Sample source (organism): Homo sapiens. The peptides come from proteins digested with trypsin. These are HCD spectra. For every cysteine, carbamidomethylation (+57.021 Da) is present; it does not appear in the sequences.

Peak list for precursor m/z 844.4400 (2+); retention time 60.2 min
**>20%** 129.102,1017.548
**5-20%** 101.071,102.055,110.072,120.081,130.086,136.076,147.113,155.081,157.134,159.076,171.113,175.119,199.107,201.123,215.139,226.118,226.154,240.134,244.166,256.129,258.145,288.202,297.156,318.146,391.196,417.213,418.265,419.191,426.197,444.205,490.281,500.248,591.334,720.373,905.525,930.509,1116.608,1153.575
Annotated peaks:
y(1) +K: 147.113
y(4) +TLE: 490.281
y(5) +T: 591.334
y(6) +E: 720.373
y(8) +PL: 930.509
y(9) +S: 1017.548
y(10) +V: 1116.608
b(4): 444.205
y(1)-H2O: 129.102
y(1)-NH3: 130.086
y(2)-H2O: 258.145
b(3)-H2O: 297.156
b(4)-H2O: 426.197
a(2): 159.076
imm. Q: 101.071
imm. E: 102.055
Best hit: DAKEQVSPLETTLEK - high
Modified residues: none; Formula: C72H122N18O28; Error: -1.3 ppm; Share of listed intensity explained: 53%; Cleavages seen: 8 of 14; Protein's organism: Homo sapiens; Precursor neutral mass: 1686.865 Da; Residues whose order the peaks leave open: D1-E4, P8-L9, T12-E14